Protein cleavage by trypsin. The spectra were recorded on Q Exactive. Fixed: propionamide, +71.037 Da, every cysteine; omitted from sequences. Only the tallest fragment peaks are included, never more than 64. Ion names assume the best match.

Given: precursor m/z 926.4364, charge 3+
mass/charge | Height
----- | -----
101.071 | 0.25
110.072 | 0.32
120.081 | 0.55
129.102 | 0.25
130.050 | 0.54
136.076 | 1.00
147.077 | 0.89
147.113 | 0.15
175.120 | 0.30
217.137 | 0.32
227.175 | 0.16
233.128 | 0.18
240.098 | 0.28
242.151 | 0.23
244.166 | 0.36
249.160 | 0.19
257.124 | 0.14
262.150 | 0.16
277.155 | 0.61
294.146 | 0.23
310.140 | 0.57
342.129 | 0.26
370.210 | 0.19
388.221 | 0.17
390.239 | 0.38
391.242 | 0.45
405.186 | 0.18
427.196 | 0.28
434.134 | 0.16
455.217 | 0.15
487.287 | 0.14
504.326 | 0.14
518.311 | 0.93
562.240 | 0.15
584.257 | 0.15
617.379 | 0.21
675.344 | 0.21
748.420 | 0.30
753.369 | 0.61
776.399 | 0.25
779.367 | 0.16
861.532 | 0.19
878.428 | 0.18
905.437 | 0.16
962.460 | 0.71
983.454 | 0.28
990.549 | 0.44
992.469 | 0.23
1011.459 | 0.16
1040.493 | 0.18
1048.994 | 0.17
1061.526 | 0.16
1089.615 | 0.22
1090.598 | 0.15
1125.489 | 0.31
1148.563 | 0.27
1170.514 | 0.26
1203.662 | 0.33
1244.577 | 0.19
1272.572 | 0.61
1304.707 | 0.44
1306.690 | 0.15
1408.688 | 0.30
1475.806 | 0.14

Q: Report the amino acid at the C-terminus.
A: K = lysine.

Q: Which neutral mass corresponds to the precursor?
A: Multiplying (m/z − 1.00728) by 3 gives a neutral mass of 2776.287 Da.

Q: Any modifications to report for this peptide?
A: No modification to report.

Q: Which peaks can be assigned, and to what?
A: 147.11 y1 +K; 244.17 y2 +P; 388.22 y4 +GS; 487.29 y5 +V; 675.34 y7 +GM; 776.40 y8 +T; 905.44 y9 +E; 962.46 y10 +G; 1061.53 y11 +V; 1148.56 y12 +S; 1408.69 y14 +PY; 753.37 y15^2 +P; 1011.46 b8; 1125.49 b9 +N; 1272.57 b10 +F; 129.10 y1-18; 370.21 y4-18; 1244.58 a10; 562.24 internal FHYN; 110.07 imm. H; 120.08 imm. F; 136.08 imm. Y

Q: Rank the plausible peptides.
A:
1) TDSFLFHYNFPPYSVGETGMVGSPK | very strong

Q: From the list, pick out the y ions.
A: y1, y2, y4, y5, y7, y8, y9, y10, y11, y12, y14 and y15.